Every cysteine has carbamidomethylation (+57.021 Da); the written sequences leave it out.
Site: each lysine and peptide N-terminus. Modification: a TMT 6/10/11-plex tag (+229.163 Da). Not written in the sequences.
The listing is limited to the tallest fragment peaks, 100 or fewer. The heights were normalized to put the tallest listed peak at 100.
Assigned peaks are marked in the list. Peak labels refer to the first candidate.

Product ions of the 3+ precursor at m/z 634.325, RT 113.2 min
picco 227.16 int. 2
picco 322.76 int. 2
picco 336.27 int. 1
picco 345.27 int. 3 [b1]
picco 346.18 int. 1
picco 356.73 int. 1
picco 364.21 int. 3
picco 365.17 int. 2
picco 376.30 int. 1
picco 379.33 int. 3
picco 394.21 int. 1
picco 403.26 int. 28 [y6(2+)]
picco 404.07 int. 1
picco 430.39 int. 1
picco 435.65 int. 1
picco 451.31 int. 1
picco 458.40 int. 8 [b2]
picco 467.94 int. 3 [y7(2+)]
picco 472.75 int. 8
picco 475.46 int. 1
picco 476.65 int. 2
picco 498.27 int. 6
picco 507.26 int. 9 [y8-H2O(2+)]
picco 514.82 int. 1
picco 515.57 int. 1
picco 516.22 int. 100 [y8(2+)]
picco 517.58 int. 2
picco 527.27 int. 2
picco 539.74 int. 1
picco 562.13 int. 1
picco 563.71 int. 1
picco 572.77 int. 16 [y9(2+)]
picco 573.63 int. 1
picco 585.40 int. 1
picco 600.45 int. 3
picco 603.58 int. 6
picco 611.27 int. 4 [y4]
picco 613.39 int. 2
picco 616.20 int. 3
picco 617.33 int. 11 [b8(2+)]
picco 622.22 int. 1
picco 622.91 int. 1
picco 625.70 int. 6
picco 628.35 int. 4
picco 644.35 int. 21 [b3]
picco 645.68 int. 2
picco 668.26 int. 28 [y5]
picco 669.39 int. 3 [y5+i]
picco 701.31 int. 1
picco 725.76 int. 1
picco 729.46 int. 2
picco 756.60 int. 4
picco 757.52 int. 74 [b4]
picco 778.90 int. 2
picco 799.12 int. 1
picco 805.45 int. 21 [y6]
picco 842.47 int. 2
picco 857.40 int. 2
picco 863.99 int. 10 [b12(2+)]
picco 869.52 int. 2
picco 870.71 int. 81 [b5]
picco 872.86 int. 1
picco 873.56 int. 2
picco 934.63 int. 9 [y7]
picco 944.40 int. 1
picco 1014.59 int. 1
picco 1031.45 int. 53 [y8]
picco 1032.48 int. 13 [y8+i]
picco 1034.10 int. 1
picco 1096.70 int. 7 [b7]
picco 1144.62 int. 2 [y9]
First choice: DLWLLPEHGCFER, 0.99
Modifications: only the fixed ones
Theoretical neutral mass: 1899.9504 Da
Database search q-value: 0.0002
Protein: Pre-mRNA-splicing factor cef-1 (PAPYR_7033, A0ABQ8UDV5)
Residues: 605-617
Taxon: Paratrimastix pyriformis
Observed mass: 1899.953 Da

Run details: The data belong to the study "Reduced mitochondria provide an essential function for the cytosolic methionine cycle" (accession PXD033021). Species of origin: Paratrimastix pyriformis. Recorded for this sample: material: cells; tmt channels: differential centrifugation subcellular fractions (LOPIT). Enzymatic digestion was performed using trypsin. Setup: Orbitrap Fusion, CID. Fragment tolerance: 0.5 m/z.